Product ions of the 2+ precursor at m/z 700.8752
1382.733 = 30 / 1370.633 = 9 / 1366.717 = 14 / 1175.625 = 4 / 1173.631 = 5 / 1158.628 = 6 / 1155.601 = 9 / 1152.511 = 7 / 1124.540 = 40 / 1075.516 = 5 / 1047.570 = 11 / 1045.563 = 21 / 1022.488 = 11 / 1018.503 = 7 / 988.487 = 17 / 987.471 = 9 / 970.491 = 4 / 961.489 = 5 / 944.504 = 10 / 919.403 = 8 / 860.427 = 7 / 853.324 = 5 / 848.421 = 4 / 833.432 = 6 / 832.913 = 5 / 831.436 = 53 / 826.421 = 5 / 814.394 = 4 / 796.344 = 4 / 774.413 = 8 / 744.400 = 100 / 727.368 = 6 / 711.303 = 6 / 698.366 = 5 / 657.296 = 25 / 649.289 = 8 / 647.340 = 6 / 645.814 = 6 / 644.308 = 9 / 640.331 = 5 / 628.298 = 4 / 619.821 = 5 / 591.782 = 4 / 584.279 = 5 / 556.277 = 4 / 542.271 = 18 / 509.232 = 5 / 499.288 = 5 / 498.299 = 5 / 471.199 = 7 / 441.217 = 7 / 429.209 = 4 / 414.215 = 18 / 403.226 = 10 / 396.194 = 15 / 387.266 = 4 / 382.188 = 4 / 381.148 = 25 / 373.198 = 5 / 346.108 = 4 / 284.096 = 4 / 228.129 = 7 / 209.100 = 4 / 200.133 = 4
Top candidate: QVQTIGFEHITK
Assignment confidence: firm
Mass error: -7.2 ppm; Explained intensity: 18%; Bonds covered: 6 of 11; Taxon: Mus musculus; Neutral mass: 1399.736 Da
Fragment matches:
1382.733 = 30 ? / 1370.633 = 9 ? / 1366.717 = 14 ? / 1175.625 = 4 ? / 1173.631 = 5 y10 / 1158.628 = 6 ? / 1155.601 = 9 y10-H2O / 1152.511 = 7 ? / 1124.540 = 40 ? / 1075.516 = 5 ? / 1047.570 = 11 ? / 1045.563 = 21 y9 / 1022.488 = 11 b9-H2O / 1018.503 = 7 ? / 988.487 = 17 ? / 987.471 = 9 ? / 970.491 = 4 ? / 961.489 = 5 ? / 944.504 = 10 y8 / 919.403 = 8 ? / 860.427 = 7 ? / 853.324 = 5 ? / 848.421 = 4 ? / 833.432 = 6 ? / 832.913 = 5 ? / 831.436 = 53 y7 / 826.421 = 5 ? / 814.394 = 4 y7-NH3 / 796.344 = 4 ? / 774.413 = 8 b7 / 744.400 = 100 ? / 727.368 = 6 ? / 711.303 = 6 ? / 698.366 = 5 ? / 657.296 = 25 ? / 649.289 = 8 ? / 647.340 = 6 ? / 645.814 = 6 ? / 644.308 = 9 ? / 640.331 = 5 ? / 628.298 = 4 ? / 619.821 = 5 ? / 591.782 = 4 ? / 584.279 = 5 ? / 556.277 = 4 ? / 542.271 = 18 ? / 509.232 = 5 ? / 499.288 = 5 ? / 498.299 = 5 y4 / 471.199 = 7 ? / 441.217 = 7 ? / 429.209 = 4 ? / 414.215 = 18 ? / 403.226 = 10 ? / 396.194 = 15 ? / 387.266 = 4 ? / 382.188 = 4 ? / 381.148 = 25 ? / 373.198 = 5 ? / 346.108 = 4 ? / 284.096 = 4 ? / 228.129 = 7 ? / 209.100 = 4 ? / 200.133 = 4 ?

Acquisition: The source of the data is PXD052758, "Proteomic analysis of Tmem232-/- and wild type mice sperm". The material is from Mus musculus. The study asks how loss of the transmembrane protein TMEM232 causes immotile, malformed sperm and male infertility in mice. Sperm from caudal epididymides of three Tmem232 knockout and three wild-type adult mice were compared by TMT-labelled quantitative proteomics. Recorded for this sample: material: sperm from caudal epididymis; time: 8 weeks old; multiplexed genotypes: Tmem232 knockout and wild type. Proteolysis: trypsin. Data acquired on timsTOF Pro. Charge deconvolution was applied to those fragments whose charge was readable.